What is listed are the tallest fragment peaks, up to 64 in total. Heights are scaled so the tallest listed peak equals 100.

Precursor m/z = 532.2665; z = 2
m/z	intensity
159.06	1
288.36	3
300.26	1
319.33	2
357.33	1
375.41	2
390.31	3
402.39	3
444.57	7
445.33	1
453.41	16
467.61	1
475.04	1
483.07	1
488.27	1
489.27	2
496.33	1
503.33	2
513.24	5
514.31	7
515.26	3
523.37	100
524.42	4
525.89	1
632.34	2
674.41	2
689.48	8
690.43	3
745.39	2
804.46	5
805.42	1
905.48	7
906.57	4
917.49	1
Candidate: SATDGEIATAK
Assignment confidence: 99%
Other contenders: -
PTMs: none; Formula: C43H74N12O19; Calculated monoisotopic mass: 1062.5193 Da; Intensity explained: 77%; Bonds covered: 8 of 10; Observed mass: 1062.518 Da; Order taken from the database: S1-A2, T9-A10
Fragment assignments: 319.33 is y3, 390.31 is y4, 453.41 is y9^2, 503.33 is y5, 523.37 is precursor-H2O^2, 632.34 is y6, 674.41 is b7, 689.48 is y7, 690.43 is y7 M+1, 745.39 is b8, 804.46 is y8, 805.42 is y8 M+1, 905.48 is y9, 906.57 is y9 M+1, 917.49 is b10

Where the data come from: Species listed for the study: Bathymodiolus thermophilus and Bathymodiolus azoricus. Conditions of this sample: material: gill tissue. Digest: trypsin. MS2 resolution: low (0.5 m/z tolerance).